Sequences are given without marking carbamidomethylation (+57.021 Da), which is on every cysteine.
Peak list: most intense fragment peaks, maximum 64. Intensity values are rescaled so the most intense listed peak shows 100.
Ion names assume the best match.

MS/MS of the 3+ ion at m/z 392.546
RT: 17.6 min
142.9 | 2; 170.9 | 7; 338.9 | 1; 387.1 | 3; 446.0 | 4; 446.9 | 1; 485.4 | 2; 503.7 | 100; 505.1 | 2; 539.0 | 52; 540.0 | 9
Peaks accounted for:
y7++ 446.0
y8++ +D 503.7
y9++ +A 539.0
a2 142.9
First choice: VADDVTMIRR
Estimated confidence: 90%
Lower-ranked matches: none
Modifications: none | Chemical formula: C48H86N16O16S | Calculated mass: 1174.6128 Da | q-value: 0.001 | From protein: Outer membrane protein assembly factor BamA (Amuc_1053, B2UQZ4) | Protein's organism: Akkermansia muciniphila | Precursor neutral mass: 1174.616 Da | Order not fixed by the main ion series: D4-R10

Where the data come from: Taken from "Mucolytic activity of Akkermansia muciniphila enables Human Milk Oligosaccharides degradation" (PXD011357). The sample derives from Akkermansia muciniphila ATCC BAA-835. Conditions of this sample: strain: Muc T (ATCC BAA-835); material: cells; genotype: wild type; medium: basal medium with 0.5% purified mucin; time: 15 h. The peptides come from proteins digested with trypsin. Peptides were fragmented with CID and the spectra were recorded on LTQ Orbitrap. Fragments were measured at unit resolution, so match them within 0.5 m/z.